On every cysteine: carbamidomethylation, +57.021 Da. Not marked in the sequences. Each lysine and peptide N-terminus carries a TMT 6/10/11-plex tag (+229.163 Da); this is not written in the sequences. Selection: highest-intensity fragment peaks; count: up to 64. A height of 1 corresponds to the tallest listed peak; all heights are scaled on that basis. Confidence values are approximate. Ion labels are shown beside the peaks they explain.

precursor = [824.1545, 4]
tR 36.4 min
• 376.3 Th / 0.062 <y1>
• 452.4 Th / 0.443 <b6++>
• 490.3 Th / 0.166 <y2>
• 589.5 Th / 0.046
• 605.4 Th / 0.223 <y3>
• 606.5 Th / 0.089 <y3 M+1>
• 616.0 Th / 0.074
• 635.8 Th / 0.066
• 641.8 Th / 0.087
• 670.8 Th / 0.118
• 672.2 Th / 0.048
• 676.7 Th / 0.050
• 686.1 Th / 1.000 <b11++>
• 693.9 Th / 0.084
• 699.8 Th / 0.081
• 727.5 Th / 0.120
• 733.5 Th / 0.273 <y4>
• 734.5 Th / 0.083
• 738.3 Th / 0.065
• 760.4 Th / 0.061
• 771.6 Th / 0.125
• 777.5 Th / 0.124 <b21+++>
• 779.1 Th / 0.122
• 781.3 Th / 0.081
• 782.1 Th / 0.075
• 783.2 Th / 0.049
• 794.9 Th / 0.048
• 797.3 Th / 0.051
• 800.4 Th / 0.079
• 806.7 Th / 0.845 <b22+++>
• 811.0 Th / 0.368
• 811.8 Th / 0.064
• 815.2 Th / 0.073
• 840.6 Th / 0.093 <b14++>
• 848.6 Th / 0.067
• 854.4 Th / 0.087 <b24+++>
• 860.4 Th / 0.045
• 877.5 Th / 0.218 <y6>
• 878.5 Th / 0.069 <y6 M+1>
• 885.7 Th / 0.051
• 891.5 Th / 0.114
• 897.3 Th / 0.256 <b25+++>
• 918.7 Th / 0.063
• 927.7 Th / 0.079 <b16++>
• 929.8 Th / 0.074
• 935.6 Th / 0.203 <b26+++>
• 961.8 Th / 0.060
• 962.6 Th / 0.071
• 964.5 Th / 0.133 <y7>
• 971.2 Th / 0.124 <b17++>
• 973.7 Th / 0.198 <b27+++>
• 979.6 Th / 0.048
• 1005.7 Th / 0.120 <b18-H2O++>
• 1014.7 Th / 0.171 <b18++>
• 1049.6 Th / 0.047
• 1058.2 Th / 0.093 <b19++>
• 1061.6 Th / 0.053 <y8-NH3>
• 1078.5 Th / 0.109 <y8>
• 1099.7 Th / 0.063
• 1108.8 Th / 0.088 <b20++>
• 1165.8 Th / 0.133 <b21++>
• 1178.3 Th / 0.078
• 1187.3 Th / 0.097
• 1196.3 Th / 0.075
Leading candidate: HARPPDPPTTAPPDSSSSSTNSGSQDNK 0.99
Mods: only the fixed ones
Theoretical neutral mass: 3292.5962 Da
Mass error: -2.2 ppm
Share of listed intensity explained: 64%
Cleavages seen: 14 of 27
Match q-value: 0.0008
Neutral mass: 3292.589 Da
Residues the ladder does not order: H1-D6, P7-A11, P12-D14, G23-S24

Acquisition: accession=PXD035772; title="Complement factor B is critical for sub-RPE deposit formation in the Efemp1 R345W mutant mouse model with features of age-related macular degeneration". Derived from Mus musculus. The protein sample was treated with trypsin for digestion. Precursors were fragmented using CID; instrument: Orbitrap Fusion Lumos. Fragment masses are of low resolution, good to about 0.5 m/z.